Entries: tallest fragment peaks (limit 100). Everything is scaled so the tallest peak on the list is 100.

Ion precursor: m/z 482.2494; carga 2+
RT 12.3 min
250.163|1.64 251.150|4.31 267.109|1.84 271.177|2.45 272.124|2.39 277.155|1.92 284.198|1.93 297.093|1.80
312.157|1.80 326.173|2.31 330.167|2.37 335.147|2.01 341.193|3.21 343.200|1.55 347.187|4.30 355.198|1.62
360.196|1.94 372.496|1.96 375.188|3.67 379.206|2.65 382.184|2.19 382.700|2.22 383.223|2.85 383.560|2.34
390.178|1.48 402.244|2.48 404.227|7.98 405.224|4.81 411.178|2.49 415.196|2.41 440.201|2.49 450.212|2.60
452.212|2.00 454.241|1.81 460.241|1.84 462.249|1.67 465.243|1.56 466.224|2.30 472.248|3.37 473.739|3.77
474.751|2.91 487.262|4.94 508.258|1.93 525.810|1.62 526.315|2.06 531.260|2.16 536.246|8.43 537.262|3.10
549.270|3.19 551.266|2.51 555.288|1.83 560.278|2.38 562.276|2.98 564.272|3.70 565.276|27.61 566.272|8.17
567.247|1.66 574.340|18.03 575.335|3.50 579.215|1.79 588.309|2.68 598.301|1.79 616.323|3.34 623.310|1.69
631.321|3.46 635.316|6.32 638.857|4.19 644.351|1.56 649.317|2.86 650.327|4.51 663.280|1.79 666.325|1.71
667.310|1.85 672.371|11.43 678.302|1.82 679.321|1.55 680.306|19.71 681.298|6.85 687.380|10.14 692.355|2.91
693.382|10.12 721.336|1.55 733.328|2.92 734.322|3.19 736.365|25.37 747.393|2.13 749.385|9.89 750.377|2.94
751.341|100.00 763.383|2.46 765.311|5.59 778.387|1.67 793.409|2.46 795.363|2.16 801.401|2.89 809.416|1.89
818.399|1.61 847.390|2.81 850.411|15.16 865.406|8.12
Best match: IVADGTTMR, probability 99%
Modifications: none | Molecular formula: C39H70N12O14S | Calculated monoisotopic mass: 962.4855 Da | Precursor mass error: -1.3 ppm | Bond coverage: 5 of 8 | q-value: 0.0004 | From protein: AsmA family protein (MXAN_0182, Q1DFV8) | Taxon: Myxococcus xanthus | Measured neutral mass: 962.484 Da | Residues the ladder does not order: T6-R9
Assignments: 751.341: y7, 565.276: y5, 680.306: y6, 850.411: y8, 473.739: precursor-NH3 2+, 734.322: y7-NH3, 733.328: y7-H2O, 508.258: y4, 284.198: b3, 663.280: y6-NH3, 390.178: y3-NH3
Probable co-eluting peptide: GHPIGSLTQM[+15.9949]GTAR [z=3] - 404.227: y4, 405.224: b4, 462.249: b5, 551.266: y5, 679.321: y6

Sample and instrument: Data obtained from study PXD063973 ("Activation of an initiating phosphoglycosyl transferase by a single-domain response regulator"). Sample origin: Myxococcus xanthus DK 1622. Sample details: strain: DK1622 background; material: cells. Digested with trypsin. For these measurements the instrument was Orbitrap Exploris 480 and fragmentation was done by HCD.